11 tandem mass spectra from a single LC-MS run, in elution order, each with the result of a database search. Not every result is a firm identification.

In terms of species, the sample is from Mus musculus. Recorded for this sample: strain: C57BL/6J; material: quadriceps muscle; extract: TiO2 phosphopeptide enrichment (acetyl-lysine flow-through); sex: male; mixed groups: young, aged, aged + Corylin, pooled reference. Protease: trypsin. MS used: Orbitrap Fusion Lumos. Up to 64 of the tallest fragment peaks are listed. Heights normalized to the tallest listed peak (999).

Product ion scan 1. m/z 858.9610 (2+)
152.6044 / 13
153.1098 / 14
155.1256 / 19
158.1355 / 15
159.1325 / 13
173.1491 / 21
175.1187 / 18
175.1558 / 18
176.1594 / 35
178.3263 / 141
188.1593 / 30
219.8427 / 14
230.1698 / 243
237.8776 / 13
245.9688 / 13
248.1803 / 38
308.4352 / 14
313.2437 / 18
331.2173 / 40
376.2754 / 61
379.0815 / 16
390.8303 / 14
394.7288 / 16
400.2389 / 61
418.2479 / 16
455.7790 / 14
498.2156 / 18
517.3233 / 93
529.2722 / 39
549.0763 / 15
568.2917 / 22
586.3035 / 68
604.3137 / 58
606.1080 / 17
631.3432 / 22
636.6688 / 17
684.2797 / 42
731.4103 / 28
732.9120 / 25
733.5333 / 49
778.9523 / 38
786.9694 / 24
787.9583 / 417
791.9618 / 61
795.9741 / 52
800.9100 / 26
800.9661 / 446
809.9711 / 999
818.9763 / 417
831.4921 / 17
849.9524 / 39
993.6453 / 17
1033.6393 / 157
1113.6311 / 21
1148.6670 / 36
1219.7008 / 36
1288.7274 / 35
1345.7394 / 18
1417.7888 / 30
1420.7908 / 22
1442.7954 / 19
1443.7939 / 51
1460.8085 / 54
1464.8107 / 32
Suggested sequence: (tmt)-TS(ph)ADGNEK(tmt)K(tmt) (confident, 99%)
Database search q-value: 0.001; Observed mass: 1715.907 Da
Ions assigned:
| m/z | ion |
|---|---|
| 376.28 | y1 |
| 733.53 | y2 |
| 1033.64 | y5 |
| 517.32 | y5^2 |
| 1148.67 | y6 |
| 1219.70 | y7 |
| 331.22 | b1 |
| 498.22 | b2 |
| 684.28 | b4 |
| 1288.73 | y8-98 |
| 400.24 | b2-98 |
| 586.30 | b4-98 |
| 809.97 | prec-98^2 |
| 849.95 | prec-18^2 |
| 230.17 | cleaved tag |

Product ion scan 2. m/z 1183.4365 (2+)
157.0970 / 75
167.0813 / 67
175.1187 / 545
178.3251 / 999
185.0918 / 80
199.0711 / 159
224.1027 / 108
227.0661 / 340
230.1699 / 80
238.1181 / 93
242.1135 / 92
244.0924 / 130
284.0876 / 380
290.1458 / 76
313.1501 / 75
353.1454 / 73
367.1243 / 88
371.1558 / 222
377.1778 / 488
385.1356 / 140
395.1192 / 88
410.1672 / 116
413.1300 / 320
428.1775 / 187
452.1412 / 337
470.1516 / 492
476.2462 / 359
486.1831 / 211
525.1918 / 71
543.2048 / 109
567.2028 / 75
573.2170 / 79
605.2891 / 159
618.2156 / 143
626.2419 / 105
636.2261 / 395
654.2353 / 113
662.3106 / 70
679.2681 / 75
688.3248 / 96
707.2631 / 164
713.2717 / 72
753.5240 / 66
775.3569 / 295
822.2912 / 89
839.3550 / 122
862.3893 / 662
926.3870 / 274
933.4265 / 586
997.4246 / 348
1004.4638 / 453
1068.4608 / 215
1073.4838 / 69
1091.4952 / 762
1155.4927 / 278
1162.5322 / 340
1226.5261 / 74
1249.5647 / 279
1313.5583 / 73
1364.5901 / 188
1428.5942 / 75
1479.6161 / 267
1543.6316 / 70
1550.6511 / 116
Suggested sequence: (ac)-S(ph)DGEGPSADDSASAASSM(ox)EVSDR (confident, 99%)
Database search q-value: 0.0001; Observed mass: 2364.858 Da
Ions assigned:
| m/z | ion |
|---|---|
| 175.12 | y1 |
| 290.15 | y2 |
| 377.18 | y3 |
| 476.25 | y4 |
| 605.29 | y5 |
| 839.36 | y7 |
| 926.39 | y8 |
| 997.42 | y9 |
| 1068.46 | y10 |
| 1155.49 | y11 |
| 1226.53 | y12 |
| 1313.56 | y13 |
| 1428.59 | y14 |
| 688.32 | y6-64 |
| 775.36 | y7-64 |
| 862.39 | y8-64 |
| 933.43 | y9-64 |
| 1004.46 | y10-64 |
| 1091.50 | y11-64 |
| 1162.53 | y12-64 |
| 1249.56 | y13-64 |
| 1364.59 | y14-64 |
| 1479.62 | y15-64 |
| 1550.65 | y16-64 |
| 227.07 | b2-98 |
| 284.09 | b3-98 |
| 413.13 | b4-98 |
| 470.15 | b5-98 |
| 567.20 | b6-98 |
| 654.24 | b7-98 |
| 224.10 | internal GPS-18 |
| 242.11 | internal GPS |
| 244.09 | internal GEG |
| 313.15 | internal GPSA |
| 371.16 | internal EGPS |
| 486.18 | internal PSADD |
| 573.22 | internal PSADDS |

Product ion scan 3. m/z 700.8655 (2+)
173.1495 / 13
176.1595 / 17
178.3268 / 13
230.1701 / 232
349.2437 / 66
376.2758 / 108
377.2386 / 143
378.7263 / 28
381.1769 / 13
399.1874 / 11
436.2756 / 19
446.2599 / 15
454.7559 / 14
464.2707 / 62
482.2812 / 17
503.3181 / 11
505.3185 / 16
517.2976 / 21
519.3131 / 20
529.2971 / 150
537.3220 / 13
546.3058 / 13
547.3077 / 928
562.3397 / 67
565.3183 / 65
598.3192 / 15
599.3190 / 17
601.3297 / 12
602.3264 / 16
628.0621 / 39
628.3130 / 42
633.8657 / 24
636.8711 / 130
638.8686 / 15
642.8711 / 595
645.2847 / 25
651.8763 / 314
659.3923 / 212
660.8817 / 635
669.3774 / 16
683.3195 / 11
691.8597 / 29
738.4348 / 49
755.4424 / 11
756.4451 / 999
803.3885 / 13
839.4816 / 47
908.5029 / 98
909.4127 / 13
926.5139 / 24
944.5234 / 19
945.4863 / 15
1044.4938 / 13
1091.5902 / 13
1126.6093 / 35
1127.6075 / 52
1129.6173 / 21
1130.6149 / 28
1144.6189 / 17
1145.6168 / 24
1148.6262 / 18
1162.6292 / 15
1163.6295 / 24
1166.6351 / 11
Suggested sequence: (tmt)-FST(ph)PPGEK(tmt) (confident, 99%)
Observed mass: 1399.716 Da
Ions assigned:
| m/z | ion |
|---|---|
| 376.28 | y1 |
| 505.32 | y2 |
| 562.34 | y3 |
| 659.39 | y4 |
| 756.45 | y5 |
| 378.73 | y5^2 |
| 377.24 | b1 |
| 464.27 | b2 |
| 645.28 | b3 |
| 738.43 | y5-18 |
| 839.48 | y6-98 |
| 926.51 | y7-98 |
| 446.26 | b2-18 |
| 547.31 | b3-98 |
| 349.24 | a1 |
| 436.28 | a2 |
| 651.88 | prec-98^2 |
| 691.86 | prec-18^2 |
| 381.18 | internal PPGE |
| 230.17 | cleaved tag |

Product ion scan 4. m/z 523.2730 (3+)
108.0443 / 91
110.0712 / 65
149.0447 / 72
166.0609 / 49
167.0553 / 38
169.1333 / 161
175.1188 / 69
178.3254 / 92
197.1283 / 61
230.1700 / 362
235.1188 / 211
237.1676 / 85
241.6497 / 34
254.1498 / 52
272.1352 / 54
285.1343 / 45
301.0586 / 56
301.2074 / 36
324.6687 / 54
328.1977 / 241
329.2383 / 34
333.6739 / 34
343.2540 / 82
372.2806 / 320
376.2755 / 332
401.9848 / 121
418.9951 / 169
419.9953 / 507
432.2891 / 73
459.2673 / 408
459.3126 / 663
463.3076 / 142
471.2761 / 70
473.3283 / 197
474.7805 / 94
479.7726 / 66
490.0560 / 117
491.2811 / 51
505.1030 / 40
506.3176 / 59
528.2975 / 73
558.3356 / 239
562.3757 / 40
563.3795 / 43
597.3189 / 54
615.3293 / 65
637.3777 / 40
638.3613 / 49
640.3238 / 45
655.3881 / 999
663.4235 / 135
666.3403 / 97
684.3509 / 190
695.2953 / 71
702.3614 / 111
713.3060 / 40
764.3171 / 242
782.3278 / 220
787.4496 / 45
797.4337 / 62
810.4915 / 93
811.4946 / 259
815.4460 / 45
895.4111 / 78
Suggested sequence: (tmt)-ATS(ph)GSSLPVGINR (possible, 50%); or (tmt)-AT(ph)SGSSLPVGINR (possible, 45%)
Localization is not certain.
Observed mass: 1566.797 Da
Ions assigned under the best match:
| m/z | ion |
|---|---|
| 175.12 | y1 |
| 459.27 | y4 |
| 558.34 | y5 |
| 655.39 | y6 |
| 328.20 | y6^2 |
| 301.21 | b1 |
| 713.31 | b5 |
| 272.14 | y2-17 |
| 638.36 | y6-17 |
| 491.28 | y10-18^2 |
| 471.28 | b3-98 |
| 528.30 | b4-98 |
| 615.33 | b5-98 |
| 695.30 | b5-18 |
| 702.36 | b6-98 |
| 782.33 | b6-18 |
| 815.45 | b7-98 |
| 895.41 | b7-18 |
| 254.15 | internal PVG |
| 230.17 | cleaved tag |

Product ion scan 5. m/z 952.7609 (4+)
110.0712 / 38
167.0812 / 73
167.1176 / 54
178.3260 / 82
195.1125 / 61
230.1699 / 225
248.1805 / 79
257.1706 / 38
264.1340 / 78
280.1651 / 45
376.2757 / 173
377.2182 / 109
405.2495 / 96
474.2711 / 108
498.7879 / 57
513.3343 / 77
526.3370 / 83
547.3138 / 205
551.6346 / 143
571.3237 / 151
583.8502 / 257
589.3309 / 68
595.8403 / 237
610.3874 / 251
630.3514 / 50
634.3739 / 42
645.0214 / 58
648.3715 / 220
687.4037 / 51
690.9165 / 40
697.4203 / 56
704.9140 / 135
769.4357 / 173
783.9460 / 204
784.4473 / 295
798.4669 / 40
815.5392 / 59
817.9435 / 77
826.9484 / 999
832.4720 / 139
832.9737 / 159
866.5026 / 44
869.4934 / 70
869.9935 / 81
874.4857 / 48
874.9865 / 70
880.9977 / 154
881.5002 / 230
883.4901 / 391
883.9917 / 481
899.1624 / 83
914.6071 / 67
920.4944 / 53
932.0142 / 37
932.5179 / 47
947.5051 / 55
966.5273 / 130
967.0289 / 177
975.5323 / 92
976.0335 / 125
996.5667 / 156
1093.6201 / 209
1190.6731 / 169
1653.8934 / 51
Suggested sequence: (tmt)-VK(tmt)EVHDELEDLPSPPPPLS(ph)PPPTTSPHK(tmt) (confident, 99%)
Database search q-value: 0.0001; Observed mass: 3807.014 Da
Ions assigned:
| m/z | ion |
|---|---|
| 376.28 | y1 |
| 513.33 | y2 |
| 257.17 | y2^2 |
| 610.39 | y3 |
| 697.42 | y4 |
| 798.47 | y5 |
| 996.57 | y7 |
| 498.79 | y7^2 |
| 1093.62 | y8 |
| 547.31 | y8^2 |
| 1190.67 | y9 |
| 595.84 | y9^2 |
| 815.54 | b3 |
| 914.61 | b4 |
| 526.34 | b5^2 |
| 583.85 | b6^2 |
| 648.37 | b7^2 |
| 704.91 | b8^2 |
| 769.44 | b9^2 |
| 826.95 | b10^2 |
| 551.63 | b10^3 |
| 883.49 | b11^2 |
| 589.33 | b11^3 |
| 932.01 | b12^2 |
| 975.53 | b13^2 |
| 881.50 | y6-18 |
| 630.35 | y10-98^2 |
| 783.95 | y13-98^2 |
| 832.47 | y14-98^2 |
| 881.00 | y15-98^2 |
| 817.94 | b10-18^2 |
| 874.49 | b11-18^2 |
| 966.53 | b13-18^2 |
| 167.12 | internal PP-28 |
| 195.11 | internal PP |
| 405.25 | internal PPPL |
| 110.07 | imm. H |
| 230.17 | cleaved tag |
| 784.45 | y13-98^2+i |
| 832.97 | y14-98^2+i |
| 874.99 | b11-18^2+i |
| 883.99 | b11^2+i |
| 932.52 | b12^2+i |
| 967.03 | b13-18^2+i |
| 976.03 | b13^2+i |

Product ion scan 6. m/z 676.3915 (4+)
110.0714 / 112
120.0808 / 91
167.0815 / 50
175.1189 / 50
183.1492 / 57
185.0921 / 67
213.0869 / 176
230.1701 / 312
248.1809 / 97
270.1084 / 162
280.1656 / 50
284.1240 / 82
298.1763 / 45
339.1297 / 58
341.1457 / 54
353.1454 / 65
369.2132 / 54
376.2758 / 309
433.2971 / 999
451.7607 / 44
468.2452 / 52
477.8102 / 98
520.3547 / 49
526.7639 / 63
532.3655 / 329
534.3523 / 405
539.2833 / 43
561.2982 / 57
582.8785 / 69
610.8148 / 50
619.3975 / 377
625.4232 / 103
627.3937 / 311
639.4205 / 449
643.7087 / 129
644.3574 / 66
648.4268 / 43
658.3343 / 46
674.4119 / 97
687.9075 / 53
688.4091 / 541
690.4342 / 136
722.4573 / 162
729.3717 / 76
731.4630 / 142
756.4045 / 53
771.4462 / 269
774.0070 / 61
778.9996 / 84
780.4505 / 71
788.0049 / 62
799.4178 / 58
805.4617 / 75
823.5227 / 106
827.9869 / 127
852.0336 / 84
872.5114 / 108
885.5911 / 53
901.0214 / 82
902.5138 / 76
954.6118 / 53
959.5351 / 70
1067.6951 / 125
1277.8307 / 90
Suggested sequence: (tmt)-VK(tmt)AQS(ph)LPLPSLAGPDASVGK(tmt) (confident, 99%)
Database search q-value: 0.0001; Observed mass: 2701.537 Da
Ions assigned:
| m/z | ion |
|---|---|
| 376.28 | y1 |
| 433.30 | y2 |
| 532.37 | y3 |
| 619.40 | y4 |
| 690.43 | y5 |
| 805.46 | y6 |
| 902.51 | y7 |
| 451.76 | y7^2 |
| 959.54 | y8 |
| 885.59 | b4 |
| 688.41 | b8^2 |
| 780.45 | b10^2 |
| 872.51 | b12^2 |
| 901.02 | b13^2 |
| 954.61 | b5-98 |
| 477.81 | b5-98^2 |
| 1067.70 | b6-98 |
| 534.35 | b6-98^2 |
| 582.88 | b7-98^2 |
| 1277.83 | b8-98 |
| 639.42 | b8-98^2 |
| 731.46 | b10-98^2 |
| 771.45 | b10-18^2 |
| 788.00 | b11-98^2 |
| 827.99 | b11-18^2 |
| 823.52 | b12-98^2 |
| 852.03 | b13-98^2 |
| 167.08 | internal PS-18 |
| 185.09 | internal PS |
| 213.09 | internal PD |
| 270.11 | internal GPD |
| 280.17 | internal LPS-18 |
| 284.12 | internal PDA |
| 298.18 | internal LPS |
| 341.15 | internal AGPD |
| 369.21 | internal PSLA |
| 230.17 | cleaved tag |

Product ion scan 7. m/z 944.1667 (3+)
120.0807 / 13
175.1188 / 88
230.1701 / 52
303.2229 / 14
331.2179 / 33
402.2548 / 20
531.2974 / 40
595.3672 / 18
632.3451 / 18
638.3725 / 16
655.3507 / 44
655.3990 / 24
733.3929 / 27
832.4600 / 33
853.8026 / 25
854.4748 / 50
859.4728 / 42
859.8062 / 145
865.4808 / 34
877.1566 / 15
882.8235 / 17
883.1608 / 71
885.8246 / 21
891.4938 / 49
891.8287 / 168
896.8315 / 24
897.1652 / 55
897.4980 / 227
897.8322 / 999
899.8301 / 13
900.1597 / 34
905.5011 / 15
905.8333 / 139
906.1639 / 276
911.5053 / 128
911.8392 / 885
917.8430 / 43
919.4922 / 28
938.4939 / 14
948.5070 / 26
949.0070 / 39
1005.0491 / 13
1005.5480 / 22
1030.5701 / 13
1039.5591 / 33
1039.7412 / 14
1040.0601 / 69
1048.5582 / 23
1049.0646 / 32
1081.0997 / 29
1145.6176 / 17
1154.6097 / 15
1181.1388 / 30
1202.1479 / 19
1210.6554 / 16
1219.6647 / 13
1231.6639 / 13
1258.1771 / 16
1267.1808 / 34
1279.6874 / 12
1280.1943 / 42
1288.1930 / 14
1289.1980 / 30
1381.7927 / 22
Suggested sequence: (tmt)-TAETTVSFSRPTFLQLS(ph)PGGLRR (probable, 90%)
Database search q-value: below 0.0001; Observed mass: 2829.478 Da
Ions assigned:
| m/z | ion |
|---|---|
| 175.12 | y1 |
| 655.40 | y6 |
| 331.22 | b1 |
| 402.25 | b2 |
| 531.30 | b3 |
| 632.35 | b4 |
| 733.39 | b5 |
| 832.46 | b6 |
| 919.49 | b7 |
| 655.35 | b10^2 |
| 948.51 | b15^2 |
| 1005.05 | b16^2 |
| 638.37 | y6-17 |
| 1048.56 | b8-18 |
| 1039.56 | b17-98^2 |
| 303.22 | a1 |
| 891.49 | a7 |
| 911.51 | prec-98^3 |
| 938.49 | prec-17^3 |
| 120.08 | imm. F |
| 230.17 | cleaved tag |
| 949.01 | b15^2+i |
| 1005.55 | b16^2+i |
| 1040.06 | b17-98^2+i |

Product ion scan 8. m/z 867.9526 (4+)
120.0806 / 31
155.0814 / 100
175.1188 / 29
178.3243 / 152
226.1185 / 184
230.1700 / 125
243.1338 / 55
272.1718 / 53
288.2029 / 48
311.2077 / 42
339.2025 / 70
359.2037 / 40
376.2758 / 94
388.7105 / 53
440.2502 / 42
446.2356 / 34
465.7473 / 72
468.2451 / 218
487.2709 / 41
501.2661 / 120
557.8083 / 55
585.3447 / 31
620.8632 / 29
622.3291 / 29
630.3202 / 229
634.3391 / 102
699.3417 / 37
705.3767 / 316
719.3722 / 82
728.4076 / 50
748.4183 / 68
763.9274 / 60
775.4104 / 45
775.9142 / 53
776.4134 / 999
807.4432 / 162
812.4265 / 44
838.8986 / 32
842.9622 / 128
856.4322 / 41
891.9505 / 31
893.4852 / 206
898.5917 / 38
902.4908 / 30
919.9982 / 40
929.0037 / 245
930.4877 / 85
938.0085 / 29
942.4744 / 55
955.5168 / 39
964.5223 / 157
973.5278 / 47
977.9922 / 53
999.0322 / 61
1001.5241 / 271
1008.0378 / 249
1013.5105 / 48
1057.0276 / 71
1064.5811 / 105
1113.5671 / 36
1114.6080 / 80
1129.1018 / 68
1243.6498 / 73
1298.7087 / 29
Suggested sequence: (tmt)-AGEFAAPGALELSAATASASQAK(tmt)LS(ph)PSSSPR (confident, 99%)
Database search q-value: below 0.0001; Observed mass: 3467.781 Da
Ions assigned:
| m/z | ion |
|---|---|
| 175.12 | y1 |
| 272.17 | y2 |
| 359.20 | y3 |
| 446.24 | y4 |
| 630.32 | y6 |
| 856.43 | y14^2 |
| 891.95 | y15^2 |
| 942.47 | y16^2 |
| 977.99 | y17^2 |
| 1013.51 | y18^2 |
| 1057.03 | y19^2 |
| 1113.57 | y20^2 |
| 487.27 | b3 |
| 634.34 | b4 |
| 705.38 | b5 |
| 776.41 | b6 |
| 930.49 | b8 |
| 1001.52 | b9 |
| 1114.61 | b10 |
| 1243.65 | b11 |
| 699.34 | y7-98 |
| 812.43 | y8-98 |
| 585.34 | y9-98^2 |
| 620.86 | y10-98^2 |
| 728.41 | y12-98^2 |
| 763.93 | y13-98^2 |
| 807.44 | y14-98^2 |
| 842.96 | y15-98^2 |
| 893.49 | y16-98^2 |
| 929.00 | y17-98^2 |
| 964.52 | y18-98^2 |
| 1008.04 | y19-98^2 |
| 1064.58 | y20-98^2 |
| 1129.10 | y21-98^2 |
| 748.42 | a6 |
| 902.49 | a8 |
| 973.53 | a9 |
| 155.08 | internal PG |
| 226.12 | internal APG |
| 243.13 | internal LE |
| 339.20 | internal PGAL |
| 468.25 | internal PGALE |
| 120.08 | imm. F |
| 230.17 | cleaved tag |

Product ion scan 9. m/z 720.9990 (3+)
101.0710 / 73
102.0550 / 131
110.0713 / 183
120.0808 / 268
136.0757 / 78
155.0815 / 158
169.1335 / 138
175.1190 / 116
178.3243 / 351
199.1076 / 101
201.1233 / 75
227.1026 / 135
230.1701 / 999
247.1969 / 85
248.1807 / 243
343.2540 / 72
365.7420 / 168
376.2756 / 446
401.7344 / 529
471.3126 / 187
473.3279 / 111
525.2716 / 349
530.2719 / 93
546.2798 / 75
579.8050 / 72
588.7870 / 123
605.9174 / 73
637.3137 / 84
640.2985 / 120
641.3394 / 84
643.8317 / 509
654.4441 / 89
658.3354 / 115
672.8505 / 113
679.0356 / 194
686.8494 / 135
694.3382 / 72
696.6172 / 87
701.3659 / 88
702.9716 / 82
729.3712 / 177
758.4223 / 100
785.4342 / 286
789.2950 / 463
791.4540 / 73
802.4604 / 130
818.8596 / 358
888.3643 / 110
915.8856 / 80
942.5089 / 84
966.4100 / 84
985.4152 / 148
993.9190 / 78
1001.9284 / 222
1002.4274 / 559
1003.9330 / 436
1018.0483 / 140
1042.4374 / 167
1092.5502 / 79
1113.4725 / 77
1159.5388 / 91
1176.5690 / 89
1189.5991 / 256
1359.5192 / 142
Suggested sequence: (tmt)-TSIRDPC(mmts)AGPVC(mmts)DC(mmts)K(tmt) (confident, 99%)
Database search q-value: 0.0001; Observed mass: 2159.975 Da
Ions assigned:
| m/z | ion |
|---|---|
| 376.28 | y1 |
| 525.27 | y2 |
| 640.30 | y3 |
| 789.30 | y4 |
| 888.36 | y5 |
| 985.42 | y6 |
| 1042.44 | y7 |
| 1113.47 | y8 |
| 1359.52 | y10 |
| 915.89 | y14^2 |
| 802.46 | b5 |
| 401.73 | b5^2 |
| 1176.57 | b9 |
| 588.79 | b9^2 |
| 637.31 | b10^2 |
| 686.85 | b11^2 |
| 818.86 | b13^2 |
| 785.43 | b5-17 |
| 1159.54 | b9-17 |
| 230.17 | cleaved tag |

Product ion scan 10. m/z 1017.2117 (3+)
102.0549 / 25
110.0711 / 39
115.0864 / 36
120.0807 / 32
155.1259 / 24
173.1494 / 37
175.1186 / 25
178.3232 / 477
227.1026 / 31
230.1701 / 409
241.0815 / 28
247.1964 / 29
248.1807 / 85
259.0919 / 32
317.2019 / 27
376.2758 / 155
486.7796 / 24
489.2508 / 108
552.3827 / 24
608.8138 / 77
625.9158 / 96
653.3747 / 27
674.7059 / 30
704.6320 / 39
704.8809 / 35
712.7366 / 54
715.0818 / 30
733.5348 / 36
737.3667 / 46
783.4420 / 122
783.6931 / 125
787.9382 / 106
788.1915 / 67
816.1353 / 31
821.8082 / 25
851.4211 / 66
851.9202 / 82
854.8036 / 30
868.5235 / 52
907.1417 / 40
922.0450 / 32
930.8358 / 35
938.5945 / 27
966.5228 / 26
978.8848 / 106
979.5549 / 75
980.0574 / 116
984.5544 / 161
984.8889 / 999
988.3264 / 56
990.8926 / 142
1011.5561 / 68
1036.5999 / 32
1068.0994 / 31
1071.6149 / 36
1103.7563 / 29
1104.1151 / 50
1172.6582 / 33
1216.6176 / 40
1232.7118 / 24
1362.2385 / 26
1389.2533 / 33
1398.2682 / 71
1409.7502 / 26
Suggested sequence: (tmt)-SGDGK(tmt)S(ph)EDAGELDFSGLLK(tmt)K(tmt) (probable, 90%)
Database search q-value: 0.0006; Observed mass: 3048.613 Da
Ions assigned:
| m/z | ion |
|---|---|
| 376.28 | y1 |
| 733.53 | y2 |
| 1103.76 | y6 |
| 552.38 | y6^2 |
| 625.92 | y7^2 |
| 868.52 | y12^2 |
| 317.20 | b1 |
| 489.25 | b3 |
| 486.78 | b6-98^2 |
| 1216.62 | b8-98 |
| 608.81 | b8-98^2 |
| 737.37 | b11-98^2 |
| 851.42 | b13-98^2 |
| 984.55 | prec-98^3 |
| 102.05 | imm. E |
| 120.08 | imm. F |
| 230.17 | cleaved tag |
| 851.92 | b13-98^2+i |

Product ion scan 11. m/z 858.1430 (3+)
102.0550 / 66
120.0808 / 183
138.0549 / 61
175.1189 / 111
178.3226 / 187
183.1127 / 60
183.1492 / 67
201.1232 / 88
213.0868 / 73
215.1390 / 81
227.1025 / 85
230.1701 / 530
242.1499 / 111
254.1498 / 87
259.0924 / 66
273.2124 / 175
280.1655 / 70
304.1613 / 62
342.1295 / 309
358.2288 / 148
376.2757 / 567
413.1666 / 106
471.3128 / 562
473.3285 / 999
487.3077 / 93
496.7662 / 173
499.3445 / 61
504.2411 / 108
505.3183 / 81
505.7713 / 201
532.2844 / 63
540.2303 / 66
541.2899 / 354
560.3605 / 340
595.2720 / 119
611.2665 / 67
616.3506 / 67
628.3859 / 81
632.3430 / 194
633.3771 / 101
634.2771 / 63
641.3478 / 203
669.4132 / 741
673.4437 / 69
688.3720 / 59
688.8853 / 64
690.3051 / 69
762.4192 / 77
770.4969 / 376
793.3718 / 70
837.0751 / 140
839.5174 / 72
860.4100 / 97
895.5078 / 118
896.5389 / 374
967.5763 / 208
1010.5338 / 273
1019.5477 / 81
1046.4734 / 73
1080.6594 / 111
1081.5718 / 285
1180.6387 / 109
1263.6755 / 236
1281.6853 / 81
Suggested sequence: (tmt)-QIPTPEDAVTILAGS(ph)PLSPK(tmt) (confident, 99%)
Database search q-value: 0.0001; Observed mass: 2571.407 Da
Ions assigned:
| m/z | ion |
|---|---|
| 376.28 | y1 |
| 473.33 | y2 |
| 560.36 | y3 |
| 673.44 | y4 |
| 770.50 | y5 |
| 358.23 | b1 |
| 471.31 | b2 |
| 669.41 | b4 |
| 895.51 | b6 |
| 1010.53 | b7 |
| 1081.57 | b8 |
| 1180.64 | b9 |
| 1281.69 | b10 |
| 839.52 | y6-98 |
| 896.54 | y7-98 |
| 967.58 | y8-98 |
| 1080.66 | y9-98 |
| 688.37 | y11-17^2 |
| 1263.68 | b10-18 |
| 183.11 | internal VT-18 |
| 201.12 | internal VT |
| 215.14 | internal TI |
| 227.10 | internal PE |
| 242.15 | internal LAG |
| 342.13 | internal PED |
| 413.17 | internal PEDA |
| 540.23 | internal PTPED |
| 611.27 | internal PTPEDA |
| 102.06 | imm. E |
| 230.17 | cleaved tag |